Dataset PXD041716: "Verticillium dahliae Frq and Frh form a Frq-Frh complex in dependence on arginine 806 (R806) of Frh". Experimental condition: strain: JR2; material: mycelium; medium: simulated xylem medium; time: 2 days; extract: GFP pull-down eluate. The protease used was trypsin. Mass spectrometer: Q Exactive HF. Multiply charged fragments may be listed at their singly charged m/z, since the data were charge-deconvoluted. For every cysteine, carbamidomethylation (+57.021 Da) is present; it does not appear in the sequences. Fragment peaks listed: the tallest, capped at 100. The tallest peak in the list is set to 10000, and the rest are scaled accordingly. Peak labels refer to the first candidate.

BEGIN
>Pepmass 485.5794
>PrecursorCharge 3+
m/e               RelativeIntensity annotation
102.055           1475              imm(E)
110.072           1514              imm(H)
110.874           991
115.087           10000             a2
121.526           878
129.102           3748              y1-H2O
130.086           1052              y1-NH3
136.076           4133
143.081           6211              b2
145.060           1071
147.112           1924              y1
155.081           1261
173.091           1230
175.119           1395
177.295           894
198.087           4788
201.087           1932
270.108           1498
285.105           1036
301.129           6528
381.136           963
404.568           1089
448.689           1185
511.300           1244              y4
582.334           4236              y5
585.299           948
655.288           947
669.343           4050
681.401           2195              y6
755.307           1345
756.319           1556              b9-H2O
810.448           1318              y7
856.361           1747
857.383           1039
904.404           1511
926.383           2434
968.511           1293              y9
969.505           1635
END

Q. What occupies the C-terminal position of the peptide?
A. Residue: lysine (K).

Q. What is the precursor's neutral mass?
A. 1453.716 Da, calculated as (m/z − 1.00728) × 3.

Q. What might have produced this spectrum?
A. AAGSAEGTEVANHLK
Posterior probability: 99%
Next best: none